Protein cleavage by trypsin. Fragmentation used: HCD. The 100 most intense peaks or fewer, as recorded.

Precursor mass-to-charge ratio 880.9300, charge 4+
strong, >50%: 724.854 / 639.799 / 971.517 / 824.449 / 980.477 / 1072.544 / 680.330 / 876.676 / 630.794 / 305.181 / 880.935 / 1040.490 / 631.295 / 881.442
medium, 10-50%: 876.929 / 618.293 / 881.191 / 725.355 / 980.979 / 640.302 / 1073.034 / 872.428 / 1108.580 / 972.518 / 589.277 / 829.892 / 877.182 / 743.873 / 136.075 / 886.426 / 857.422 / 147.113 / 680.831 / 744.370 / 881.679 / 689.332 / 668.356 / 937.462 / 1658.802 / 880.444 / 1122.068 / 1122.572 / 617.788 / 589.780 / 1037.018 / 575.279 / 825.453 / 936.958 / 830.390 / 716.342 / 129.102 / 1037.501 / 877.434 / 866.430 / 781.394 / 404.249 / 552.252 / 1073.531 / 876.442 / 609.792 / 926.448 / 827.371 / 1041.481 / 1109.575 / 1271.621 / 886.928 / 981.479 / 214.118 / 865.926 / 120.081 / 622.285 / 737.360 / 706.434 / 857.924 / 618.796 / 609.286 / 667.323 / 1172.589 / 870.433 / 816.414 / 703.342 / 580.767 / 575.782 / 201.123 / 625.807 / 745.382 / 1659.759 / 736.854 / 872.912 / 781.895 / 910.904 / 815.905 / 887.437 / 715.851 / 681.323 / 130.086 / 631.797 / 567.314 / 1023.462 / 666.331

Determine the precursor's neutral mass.
3519.691 Da; that is (m/z − 1.00728) times 4.

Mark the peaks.
m/z 147.113: y1+
m/z 305.181: y3+
m/z 404.249: y4+
m/z 567.314: y5+
m/z 668.356: y6+
m/z 824.449: y8+
m/z 971.517: y9+
m/z 1108.580: y10+
m/z 1271.621: y11+
m/z 736.854: y13++
m/z 829.892: y15++
m/z 886.426: y16++
m/z 936.958: y17++
m/z 980.477: y18++
m/z 1037.018: y19++
m/z 1072.544: y20++
m/z 1122.068: y21++
m/z 1172.589: y22++
m/z 214.118: b2+
m/z 552.252: b5+
m/z 827.371: b7+
m/z 926.448: b8+
m/z 1040.490: b9+
m/z 589.277: b10++
m/z 639.799: b11++
m/z 689.332: b12++
m/z 724.854: b13++
m/z 781.394: b14++
m/z 129.102: y1-H2O+
m/z 130.086: y1-NH3+
m/z 1023.462: b9-NH3+
m/z 580.767: b10-NH3++
m/z 630.794: b11-H2O++
m/z 680.330: b12-H2O++
m/z 715.851: b13-H2O++
m/z 716.342: b13-NH3++
m/z 815.905: b15-H2O++
m/z 866.430: b16-H2O++
m/z 876.442: parent-H2O++++
m/z 876.676: parent-NH3++++
m/z 880.935: parent++++
m/z 201.123: int(LS)
m/z 120.081: imm(F)
m/z 136.075: imm(Y)
m/z 589.780: b10++ isotope
m/z 631.295: b11-H2O++ isotope
m/z 631.797: b11-H2O++ 2nd isotope
m/z 640.302: b11++ isotope
m/z 680.831: b12-H2O++ isotope
m/z 725.355: b13++ isotope
m/z 737.360: y13++ isotope
m/z 781.895: b14++ isotope
m/z 816.414: b15-H2O++ isotope
m/z 825.453: y8+ isotope
m/z 830.390: y15++ isotope
m/z 876.929: parent-NH3++++ isotope
m/z 877.182: parent-NH3++++ 2nd isotope
m/z 877.434: parent-NH3++++ 3rd isotope
m/z 881.191: parent++++ isotope
m/z 881.442: parent++++ 2nd isotope
m/z 886.928: y16++ isotope
m/z 887.437: y16++ 2nd isotope
m/z 937.462: y17++ isotope
m/z 972.518: y9+ isotope
m/z 980.979: y18++ isotope
m/z 981.479: y18++ 2nd isotope
m/z 1109.575: y10+ isotope
m/z 1122.572: y21++ isotope

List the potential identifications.
- [+43.0058]-GLSNHFQVNHTVALSTIGESNYHFGVTYVGTK [secure]

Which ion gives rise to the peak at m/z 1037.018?
m/z 1037.018 is identified as y19++, representing the last 19 residues (LSTIGESNYHFGVTYVGTK), charge 2+.

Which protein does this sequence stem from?
Mitochondrial import receptor subunit TOM40 homolog (TOMM40, O96008), residues 108 to 139.

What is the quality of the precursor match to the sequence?
Theory gives m/z 880.9366; the error is then -7.4 ppm.

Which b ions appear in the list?
b2, b5, b7, b8, b9, b10, b11, b12, b13 and b14.